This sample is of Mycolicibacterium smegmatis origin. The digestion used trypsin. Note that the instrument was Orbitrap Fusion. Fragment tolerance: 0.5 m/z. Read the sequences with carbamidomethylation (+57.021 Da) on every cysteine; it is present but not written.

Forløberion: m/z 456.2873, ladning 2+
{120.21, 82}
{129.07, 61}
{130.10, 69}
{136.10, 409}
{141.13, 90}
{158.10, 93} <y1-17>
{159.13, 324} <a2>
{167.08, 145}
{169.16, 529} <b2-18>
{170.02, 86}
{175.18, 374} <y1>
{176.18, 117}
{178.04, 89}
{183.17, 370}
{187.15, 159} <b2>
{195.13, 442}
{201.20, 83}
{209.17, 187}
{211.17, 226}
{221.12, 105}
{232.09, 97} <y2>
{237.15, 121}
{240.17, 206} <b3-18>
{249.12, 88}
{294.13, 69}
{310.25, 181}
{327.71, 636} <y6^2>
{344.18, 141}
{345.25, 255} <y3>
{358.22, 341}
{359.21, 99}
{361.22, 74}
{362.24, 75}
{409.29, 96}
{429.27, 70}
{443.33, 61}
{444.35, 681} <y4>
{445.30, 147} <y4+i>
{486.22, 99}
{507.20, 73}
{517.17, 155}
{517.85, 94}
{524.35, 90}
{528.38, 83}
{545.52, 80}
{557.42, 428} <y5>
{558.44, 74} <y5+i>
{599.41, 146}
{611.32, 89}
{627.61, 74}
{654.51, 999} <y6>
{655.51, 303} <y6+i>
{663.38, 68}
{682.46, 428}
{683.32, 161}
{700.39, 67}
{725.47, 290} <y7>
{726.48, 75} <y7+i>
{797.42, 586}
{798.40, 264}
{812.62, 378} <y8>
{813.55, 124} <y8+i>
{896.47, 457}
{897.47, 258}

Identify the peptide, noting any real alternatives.
VSAPIVIGR
Confidence in the match: confident